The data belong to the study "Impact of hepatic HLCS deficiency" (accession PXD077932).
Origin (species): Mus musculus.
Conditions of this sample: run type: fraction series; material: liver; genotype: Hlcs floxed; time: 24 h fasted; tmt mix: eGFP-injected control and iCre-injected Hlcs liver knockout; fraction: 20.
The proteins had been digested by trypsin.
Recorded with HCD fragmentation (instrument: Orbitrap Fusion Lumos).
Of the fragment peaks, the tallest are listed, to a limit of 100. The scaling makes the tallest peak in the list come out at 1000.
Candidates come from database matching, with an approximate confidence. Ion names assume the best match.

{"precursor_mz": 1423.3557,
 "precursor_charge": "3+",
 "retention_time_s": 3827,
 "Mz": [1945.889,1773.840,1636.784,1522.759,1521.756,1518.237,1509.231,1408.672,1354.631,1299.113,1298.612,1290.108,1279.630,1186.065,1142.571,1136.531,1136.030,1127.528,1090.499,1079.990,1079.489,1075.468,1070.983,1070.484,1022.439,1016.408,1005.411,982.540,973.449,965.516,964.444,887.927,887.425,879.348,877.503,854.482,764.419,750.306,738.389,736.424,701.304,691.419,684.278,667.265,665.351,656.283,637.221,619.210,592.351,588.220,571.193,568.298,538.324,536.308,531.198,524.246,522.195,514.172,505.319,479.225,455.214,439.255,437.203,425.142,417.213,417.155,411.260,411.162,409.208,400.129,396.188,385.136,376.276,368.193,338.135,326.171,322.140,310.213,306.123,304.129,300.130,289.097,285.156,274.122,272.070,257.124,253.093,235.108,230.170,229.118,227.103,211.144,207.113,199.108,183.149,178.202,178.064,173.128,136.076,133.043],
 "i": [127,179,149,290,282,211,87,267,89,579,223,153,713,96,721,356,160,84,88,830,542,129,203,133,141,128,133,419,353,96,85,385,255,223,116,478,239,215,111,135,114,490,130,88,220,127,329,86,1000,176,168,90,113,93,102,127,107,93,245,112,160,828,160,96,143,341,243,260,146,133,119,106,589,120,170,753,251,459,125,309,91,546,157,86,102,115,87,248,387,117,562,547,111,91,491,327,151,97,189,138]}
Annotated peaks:
y1+ 376.276
y2+ 505.319
y3+ 592.351
y4+ 691.419
y5+ 854.482
y6+ 982.540
y7+ 1142.571
y8+ 1279.630
y9+ 1408.672
y10+ 1521.756
y11+ 1636.784
y12+ 1773.840
y12++ 887.425
y14+ 1945.889
y14++ 973.449
y16++ 1079.489
y17++ 1136.030
y20++ 1298.612
b2+ 235.108
b3+ 322.140
b9+ 1022.439
y6-NH3+ 965.516
y14-H2O++ 964.444
y16-H2O++ 1070.484
y16-NH3++ 1070.983
y17-NH3++ 1127.528
y20-NH3++ 1290.108
y21-NH3++ 1354.631
y24-NH3++ 1509.231
b3-H2O+ 304.129
b4-H2O+ 417.213
b9-NH3+ 1005.411
a2+ 207.113
int(NGL) 285.156
int(QNG) 300.130
int(LVP) 310.213
int(VEP) 326.171
int(PDGD) 385.136
int(C[Carbamidomethyl]QQ) 417.155
int(DGDH) 425.142
int(PIVE) 439.255
int(VEPE) 455.214
int(PDGDH) 522.195
int(C[Carbamidomethyl]QQN) 531.198
int(PIVEP) 536.308
int(PDGDHD) 637.221
int(PIVEPE) 665.351
imm(C(cam)) 133.043
imm(Y) 136.076
tag ion 230.170
y12++ M+1 887.927
y16++ M+1 1079.990
y17++ M+1 1136.531
y20++ M+1 1299.113
y10+ M+1 1522.759
ID: YASIC[Carbamidomethyl]QQNGLVPIVEPEVLPDGDHDLEHC[Carbamidomethyl]QYVSEK[TMT6plex]
Match confidence: high
Chemical formula: C183[13C]4H288N47[15N]O62S2
Mass error: +1.1 ppm
Explained intensity: 68%
Cleavages seen: 19 of 34
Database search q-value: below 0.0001
Organism: Mus musculus
Neutral mass: 4267.045 Da